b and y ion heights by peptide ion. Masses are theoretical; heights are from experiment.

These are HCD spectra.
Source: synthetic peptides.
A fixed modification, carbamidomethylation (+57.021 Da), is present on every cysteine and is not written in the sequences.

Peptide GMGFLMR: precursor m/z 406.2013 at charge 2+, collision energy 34
#1 mz: 175.119 int: 37 assignment: y_1
#2 mz: 189.069 int: 13 assignment: b_2
#3 mz: 246.091 int: 5 assignment: b_3
#4 mz: 306.159 int: 13 assignment: y_2
#5 mz: 419.243 int: 25 assignment: y_3
#6 mz: 566.312 int: 11 assignment: y_4
#7 mz: 623.333 int: 100 assignment: y_5

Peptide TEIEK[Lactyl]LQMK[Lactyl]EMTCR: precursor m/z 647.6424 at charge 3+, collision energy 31
#1 mz: 175.119 int: 100 assignment: y_1
#2 mz: 231.098 int: 41 assignment: b_2
#3 mz: 337.174 int: 11 assignment: b_5²⁺
#4 mz: 344.182 int: 18 assignment: b_3
#5 mz: 436.197 int: 1 assignment: y_3
#6 mz: 473.224 int: 20 assignment: b_4
#7 mz: 578.251 int: 2 assignment: y_8²⁺
#8 mz: 623.323 int: 81 assignment: b_9²⁺
#9 mz: 673.340 int: 27 assignment: b_5
#10 mz: 734.852 int: 1 assignment: y_10²⁺
#11 mz: 883.904 int: 4 assignment: b_13²⁺
#12 mz: 914.483 int: 4 assignment: b_7
#13 mz: 1027.437 int: 2 assignment: y_7
#14 mz: 1045.523 int: 6 assignment: b_8
#15 mz: 1468.696 int: 4 assignment: y_10

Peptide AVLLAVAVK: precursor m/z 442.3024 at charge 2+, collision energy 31
#1 mz: 147.113 int: 19 assignment: y_1
#2 mz: 171.113 int: 100 assignment: b_2
#3 mz: 244.166 int: 3 assignment: y_5²⁺
#4 mz: 246.181 int: 14 assignment: y_2
#5 mz: 284.197 int: 28 assignment: b_3
#6 mz: 300.708 int: 2 assignment: y_6²⁺
#7 mz: 317.218 int: 30 assignment: y_3
#8 mz: 357.250 int: 9 assignment: y_7²⁺
#9 mz: 397.281 int: 8 assignment: b_4
#10 mz: 416.287 int: 14 assignment: y_4
#11 mz: 468.318 int: 21 assignment: b_5
#12 mz: 487.324 int: 57 assignment: y_5
#13 mz: 567.386 int: 10 assignment: b_6
#14 mz: 600.408 int: 72 assignment: y_6
#15 mz: 638.424 int: 2 assignment: b_7
#16 mz: 713.492 int: 100 assignment: y_7
#17 mz: 812.560 int: 2 assignment: y_8

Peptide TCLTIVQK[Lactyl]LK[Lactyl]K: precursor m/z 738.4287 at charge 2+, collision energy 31
#1 mz: 147.113 int: 100 assignment: y_1
#2 mz: 347.229 int: 55 assignment: y_2
#3 mz: 460.313 int: 43 assignment: y_3
#4 mz: 476.217 int: 13 assignment: b_4
#5 mz: 660.429 int: 44 assignment: y_4
#6 mz: 788.488 int: 42 assignment: y_5
#7 mz: 887.556 int: 91 assignment: y_6
#8 mz: 1000.640 int: 60 assignment: y_7
#9 mz: 1101.688 int: 85 assignment: y_8
#10 mz: 1214.772 int: 91 assignment: y_9

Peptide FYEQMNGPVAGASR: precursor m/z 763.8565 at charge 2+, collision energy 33
#1 mz: 175.119 int: 75 assignment: y_1
#2 mz: 262.151 int: 46 assignment: y_2
#3 mz: 311.139 int: 100 assignment: b_2
#4 mz: 333.188 int: 18 assignment: y_3
#5 mz: 390.210 int: 81 assignment: y_4
#6 mz: 440.182 int: 39 assignment: b_3
#7 mz: 461.247 int: 95 assignment: y_5
#8 mz: 657.368 int: 51 assignment: y_7
#9 mz: 714.389 int: 91 assignment: y_8
#10 mz: 828.432 int: 72 assignment: y_9

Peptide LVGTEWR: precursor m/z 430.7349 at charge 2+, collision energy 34
#1 mz: 175.119 int: 18 assignment: y_1
#2 mz: 213.160 int: 7 assignment: b_2
#3 mz: 361.198 int: 30 assignment: y_2
#4 mz: 490.241 int: 4 assignment: y_3
#5 mz: 591.289 int: 3 assignment: y_4
#6 mz: 648.310 int: 100 assignment: y_5
#7 mz: 747.378 int: 27 assignment: y_6

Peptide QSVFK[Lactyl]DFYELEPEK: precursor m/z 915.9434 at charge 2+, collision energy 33
#1 mz: 147.113 int: 15 assignment: y_1
#2 mz: 216.098 int: 18 assignment: b_2
#3 mz: 276.155 int: 9 assignment: y_2
#4 mz: 315.166 int: 17 assignment: b_3
#5 mz: 373.208 int: 100 assignment: y_3
#6 mz: 462.235 int: 6 assignment: b_4
#7 mz: 502.251 int: 12 assignment: y_4
#8 mz: 615.335 int: 12 assignment: y_5
#9 mz: 744.377 int: 11 assignment: y_6
#10 mz: 778.369 int: 1 assignment: b_12²⁺
#11 mz: 808.398 int: 3 assignment: y_12²⁺
#12 mz: 907.441 int: 27 assignment: y_7
#13 mz: 1054.509 int: 19 assignment: y_8
#14 mz: 1169.536 int: 37 assignment: y_9
#15 mz: 1369.652 int: 17 assignment: y_10
#16 mz: 1516.721 int: 17 assignment: y_11
#17 mz: 1615.789 int: 5 assignment: y_12
#18 mz: 1702.821 int: 1 assignment: y_13

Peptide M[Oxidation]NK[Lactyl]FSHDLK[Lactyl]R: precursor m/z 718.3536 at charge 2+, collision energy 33
#1 mz: 175.119 int: 30 assignment: y_1
#2 mz: 262.086 int: 12 assignment: b_2
#3 mz: 370.706 int: 6 assignment: y_5²⁺
#4 mz: 375.235 int: 13 assignment: y_2
#5 mz: 414.222 int: 7 assignment: y_6²⁺
#6 mz: 462.202 int: 42 assignment: b_3
#7 mz: 487.756 int: 4 assignment: y_7²⁺
#8 mz: 488.319 int: 36 assignment: y_3
#9 mz: 531.240 int: 3 assignment: b_8²⁺
#10 mz: 587.814 int: 26 assignment: y_8²⁺
#11 mz: 603.346 int: 35 assignment: y_4
#12 mz: 609.270 int: 4 assignment: b_4
#13 mz: 644.836 int: 22 assignment: y_9²⁺
#14 mz: 696.302 int: 1 assignment: b_5
#15 mz: 740.405 int: 40 assignment: y_5
#16 mz: 827.437 int: 97 assignment: y_6
#17 mz: 833.361 int: 10 assignment: b_6
#18 mz: 948.388 int: 6 assignment: b_7
#19 mz: 974.505 int: 100 assignment: y_7
#20 mz: 1061.472 int: 3 assignment: b_8
#21 mz: 1174.621 int: 31 assignment: y_8
#22 mz: 1261.588 int: 4 assignment: b_9
#23 mz: 1288.664 int: 11 assignment: y_9

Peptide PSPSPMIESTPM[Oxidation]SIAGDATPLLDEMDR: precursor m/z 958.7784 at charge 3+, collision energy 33
#1 mz: 175.119 int: 56 assignment: y_1
#2 mz: 185.092 int: 30 assignment: b_2
#3 mz: 282.145 int: 8 assignment: b_3
#4 mz: 369.177 int: 19 assignment: b_4
#5 mz: 466.230 int: 6 assignment: b_5
#6 mz: 550.229 int: 28 assignment: y_4
#7 mz: 597.270 int: 18 assignment: b_6
#8 mz: 665.256 int: 11 assignment: y_5
#9 mz: 710.354 int: 31 assignment: b_7
#10 mz: 778.340 int: 14 assignment: y_6
#11 mz: 839.397 int: 12 assignment: b_8
#12 mz: 891.424 int: 7 assignment: y_7
#13 mz: 988.477 int: 100 assignment: y_8
#14 mz: 1027.476 int: 23 assignment: b_10
#15 mz: 1089.525 int: 26 assignment: y_9
#16 mz: 1139.532 int: 33 assignment: y_21²⁺
#17 mz: 1160.562 int: 18 assignment: y_10
#18 mz: 1332.610 int: 23 assignment: y_12
#19 mz: 1345.622 int: 11 assignment: y_25²⁺
#20 mz: 1403.647 int: 23 assignment: y_13
#21 mz: 1471.681 int: 12 assignment: b_14

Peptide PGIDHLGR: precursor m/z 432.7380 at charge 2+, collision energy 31
#1 mz: 155.081 int: 100 assignment: b_2
#2 mz: 175.119 int: 45 assignment: y_1
#3 mz: 232.140 int: 16 assignment: y_2
#4 mz: 241.645 int: 14 assignment: y_4²⁺
#5 mz: 268.166 int: 11 assignment: b_3
#6 mz: 299.159 int: 17 assignment: y_5²⁺
#7 mz: 317.171 int: 2 assignment: b_6²⁺
#8 mz: 345.224 int: 24 assignment: y_3
#9 mz: 345.682 int: 2 assignment: b_7²⁺
#10 mz: 383.193 int: 24 assignment: b_4
#11 mz: 384.212 int: 65 assignment: y_7²⁺
#12 mz: 482.283 int: 65 assignment: y_4
#13 mz: 520.251 int: 10 assignment: b_5
#14 mz: 597.310 int: 80 assignment: y_5
#15 mz: 633.336 int: 1 assignment: b_6
#16 mz: 690.357 int: 6 assignment: b_7
#17 mz: 710.394 int: 26 assignment: y_6
#18 mz: 767.416 int: 97 assignment: y_7

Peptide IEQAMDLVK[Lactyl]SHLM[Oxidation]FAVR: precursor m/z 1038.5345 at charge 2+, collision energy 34
#1 mz: 175.119 int: 100 assignment: y_1
#2 mz: 243.134 int: 30 assignment: b_2
#3 mz: 371.193 int: 28 assignment: b_3
#4 mz: 442.230 int: 17 assignment: b_4
#5 mz: 639.328 int: 48 assignment: y_5
#6 mz: 889.471 int: 28 assignment: y_7
#7 mz: 976.503 int: 57 assignment: y_8
#8 mz: 1176.619 int: 45 assignment: y_9
#9 mz: 1275.688 int: 40 assignment: y_10
#10 mz: 1388.772 int: 21 assignment: y_11

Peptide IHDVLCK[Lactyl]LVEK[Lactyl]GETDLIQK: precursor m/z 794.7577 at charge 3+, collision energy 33
#1 mz: 147.113 int: 22 assignment: y_1
#2 mz: 233.126 int: 3 assignment: b_4²⁺
#3 mz: 251.150 int: 10 assignment: b_2
#4 mz: 275.171 int: 29 assignment: y_2
#5 mz: 359.211 int: 5 assignment: y_6²⁺
#6 mz: 366.177 int: 18 assignment: b_3
#7 mz: 388.255 int: 18 assignment: y_3
#8 mz: 465.246 int: 25 assignment: b_4
#9 mz: 501.340 int: 16 assignment: y_4
#10 mz: 552.301 int: 6 assignment: y_9²⁺
#11 mz: 578.330 int: 28 assignment: b_5
#12 mz: 616.366 int: 13 assignment: y_5
#13 mz: 717.414 int: 23 assignment: y_6
#14 mz: 738.360 int: 3 assignment: b_6
#15 mz: 846.457 int: 12 assignment: y_7
#16 mz: 903.478 int: 100 assignment: y_8
#17 mz: 1051.560 int: 4 assignment: b_8
#18 mz: 1103.594 int: 39 assignment: y_9
#19 mz: 1135.091 int: 6 assignment: y_18²⁺
#20 mz: 1232.637 int: 48 assignment: y_10
#21 mz: 1331.705 int: 21 assignment: y_11
#22 mz: 1444.789 int: 5 assignment: y_12